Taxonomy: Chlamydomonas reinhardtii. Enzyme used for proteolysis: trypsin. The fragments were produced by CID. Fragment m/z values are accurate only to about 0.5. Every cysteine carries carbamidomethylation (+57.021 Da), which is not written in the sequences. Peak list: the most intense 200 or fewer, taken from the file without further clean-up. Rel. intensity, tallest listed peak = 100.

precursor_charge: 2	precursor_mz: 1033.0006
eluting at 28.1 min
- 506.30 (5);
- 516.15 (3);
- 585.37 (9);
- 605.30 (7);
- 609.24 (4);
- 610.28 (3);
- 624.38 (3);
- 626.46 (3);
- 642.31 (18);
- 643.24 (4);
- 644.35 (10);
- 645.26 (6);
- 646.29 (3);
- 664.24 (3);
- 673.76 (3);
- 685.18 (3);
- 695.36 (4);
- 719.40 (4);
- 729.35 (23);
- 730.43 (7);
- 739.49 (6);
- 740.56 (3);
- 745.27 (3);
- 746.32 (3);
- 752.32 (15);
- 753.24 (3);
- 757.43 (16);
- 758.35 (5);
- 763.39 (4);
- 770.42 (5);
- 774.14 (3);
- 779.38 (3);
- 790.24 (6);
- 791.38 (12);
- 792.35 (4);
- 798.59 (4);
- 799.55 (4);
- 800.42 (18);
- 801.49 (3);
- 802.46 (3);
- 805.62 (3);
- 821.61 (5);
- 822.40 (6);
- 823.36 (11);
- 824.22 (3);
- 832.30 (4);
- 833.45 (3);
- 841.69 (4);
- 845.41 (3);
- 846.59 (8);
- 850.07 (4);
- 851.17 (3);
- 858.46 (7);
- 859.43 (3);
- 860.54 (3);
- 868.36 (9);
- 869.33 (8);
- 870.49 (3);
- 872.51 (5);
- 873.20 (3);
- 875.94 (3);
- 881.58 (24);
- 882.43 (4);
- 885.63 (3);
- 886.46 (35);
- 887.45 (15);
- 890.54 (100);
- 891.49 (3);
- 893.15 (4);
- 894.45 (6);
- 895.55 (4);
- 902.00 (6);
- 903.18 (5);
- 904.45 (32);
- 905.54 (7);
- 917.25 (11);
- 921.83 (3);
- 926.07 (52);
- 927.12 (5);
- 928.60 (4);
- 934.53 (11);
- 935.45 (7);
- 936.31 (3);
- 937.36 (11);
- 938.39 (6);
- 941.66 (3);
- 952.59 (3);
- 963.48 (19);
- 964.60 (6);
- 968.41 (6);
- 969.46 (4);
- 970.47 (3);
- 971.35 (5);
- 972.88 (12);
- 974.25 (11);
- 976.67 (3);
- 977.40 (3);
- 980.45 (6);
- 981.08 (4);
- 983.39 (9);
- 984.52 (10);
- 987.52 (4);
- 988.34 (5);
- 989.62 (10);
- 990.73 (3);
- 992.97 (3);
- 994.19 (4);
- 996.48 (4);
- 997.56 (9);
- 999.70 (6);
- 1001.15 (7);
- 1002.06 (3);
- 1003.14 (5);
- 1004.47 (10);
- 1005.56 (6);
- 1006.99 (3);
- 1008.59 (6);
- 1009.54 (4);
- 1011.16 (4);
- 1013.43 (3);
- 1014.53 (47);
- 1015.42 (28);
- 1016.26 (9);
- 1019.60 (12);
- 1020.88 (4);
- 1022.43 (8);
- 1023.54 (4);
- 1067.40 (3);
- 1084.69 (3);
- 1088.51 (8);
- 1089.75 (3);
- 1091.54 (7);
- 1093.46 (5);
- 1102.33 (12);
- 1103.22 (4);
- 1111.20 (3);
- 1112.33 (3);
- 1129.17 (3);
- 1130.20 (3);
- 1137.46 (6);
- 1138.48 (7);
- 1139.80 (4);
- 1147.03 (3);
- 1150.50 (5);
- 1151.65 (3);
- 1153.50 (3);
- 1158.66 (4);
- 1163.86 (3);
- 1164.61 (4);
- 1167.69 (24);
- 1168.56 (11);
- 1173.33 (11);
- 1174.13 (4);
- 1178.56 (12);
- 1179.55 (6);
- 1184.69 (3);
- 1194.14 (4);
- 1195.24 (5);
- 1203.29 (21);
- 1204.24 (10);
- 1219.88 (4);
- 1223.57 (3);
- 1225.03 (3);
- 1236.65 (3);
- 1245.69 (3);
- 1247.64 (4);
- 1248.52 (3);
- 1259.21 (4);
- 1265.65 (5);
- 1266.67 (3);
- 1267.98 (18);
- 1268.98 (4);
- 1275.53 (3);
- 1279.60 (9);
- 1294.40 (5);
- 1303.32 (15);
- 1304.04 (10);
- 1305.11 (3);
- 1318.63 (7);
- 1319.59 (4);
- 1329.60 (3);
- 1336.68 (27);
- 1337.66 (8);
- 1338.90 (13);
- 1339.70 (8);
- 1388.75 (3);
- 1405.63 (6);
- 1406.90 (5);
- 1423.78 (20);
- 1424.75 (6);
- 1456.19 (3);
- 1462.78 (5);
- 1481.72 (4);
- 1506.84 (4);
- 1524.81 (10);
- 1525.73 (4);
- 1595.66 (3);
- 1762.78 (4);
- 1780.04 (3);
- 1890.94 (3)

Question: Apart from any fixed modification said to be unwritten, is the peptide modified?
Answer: None to report.

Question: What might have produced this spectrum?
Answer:
  TLAPSATSGTSQYASGPGQQR 0.99

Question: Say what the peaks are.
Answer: 585.37 -> y5; 642.31 -> y6 or b7; 729.35 -> y7 or b8; 800.42 -> y8; 801.49 -> y8 isotope; 881.58 -> y18-H2O++; 890.54 -> y18++; 926.07 -> y19++; 963.48 -> y9; 964.60 -> y9 isotope; 1091.54 -> y10; 1178.56 -> y11; 1179.55 -> y11 isotope; 1247.64 -> b13-H2O; 1265.65 -> b13; 1266.67 -> b13 isotope; 1279.60 -> y12; 1336.68 -> y13 or b14; 1423.78 -> y14 or b15; 1462.78 -> b16-H2O; 1524.81 -> y15; 1525.73 -> y15 isotope; 1890.94 -> b20

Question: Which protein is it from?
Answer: Uncharacterized protein (CHLRE_09g400850v5, A0A2K3DCU6), residues 2946 to 2966.